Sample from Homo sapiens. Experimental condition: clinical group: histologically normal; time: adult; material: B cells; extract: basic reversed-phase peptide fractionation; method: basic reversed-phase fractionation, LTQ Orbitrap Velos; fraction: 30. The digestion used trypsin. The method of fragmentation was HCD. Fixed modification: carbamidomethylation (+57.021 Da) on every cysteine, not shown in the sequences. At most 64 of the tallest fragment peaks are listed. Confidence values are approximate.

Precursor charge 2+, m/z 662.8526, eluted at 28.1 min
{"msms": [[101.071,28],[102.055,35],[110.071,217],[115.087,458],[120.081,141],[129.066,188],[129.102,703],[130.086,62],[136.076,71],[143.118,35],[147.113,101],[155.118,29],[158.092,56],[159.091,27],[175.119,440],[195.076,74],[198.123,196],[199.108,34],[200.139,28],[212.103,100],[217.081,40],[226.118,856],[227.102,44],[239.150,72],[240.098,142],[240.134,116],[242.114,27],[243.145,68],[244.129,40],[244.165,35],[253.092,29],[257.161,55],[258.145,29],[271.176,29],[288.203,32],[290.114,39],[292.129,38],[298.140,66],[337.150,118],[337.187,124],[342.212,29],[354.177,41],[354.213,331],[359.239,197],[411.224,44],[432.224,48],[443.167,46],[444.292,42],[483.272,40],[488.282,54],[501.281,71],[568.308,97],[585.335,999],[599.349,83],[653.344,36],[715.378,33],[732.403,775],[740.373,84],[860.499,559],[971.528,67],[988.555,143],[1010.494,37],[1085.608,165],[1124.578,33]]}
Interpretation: [-17.0265]-QQPQKFPEALR, probability 99%
Calculated mass: 1323.6935 Da
Error: -2.2 ppm
Cleavages seen: 9 of 10
Organism: Homo sapiens
Precursor neutral mass: 1323.691 Da
Order not fixed by the main ion series: Q1-Q2
Peak labels: 175.119 (y1) | 288.203 (y2) | 359.239 (y3) | 488.282 (y4) | 585.335 (y5) | 732.403 (y6) | 860.499 (y7) | 988.555 (y8) | 1085.608 (y9) | 240.098 (b2) | 337.150 (b3) | 740.373 (b6) | 158.092 (y1-NH3) | 271.176 (y2-NH3) | 342.212 (y3-NH3) | 568.308 (y5-NH3) | 715.378 (y6-NH3) | 971.528 (y8-NH3) | 212.103 (a2) | 198.123 (int(QP-CO)) | 199.108 (int(PE-CO)) | 226.118 (int(QP)) | 227.102 (int(PE)) | 257.161 (int(QK)) | 298.140 (int(PEA)) | 354.177 (int(QPQ)) | 354.213 (int(PQK)) | 411.224 (int(PEAL)) | 501.281 (int(PQKF)) | 101.071 (imm. Q) | 102.055 (imm. E) | 120.081 (imm. F)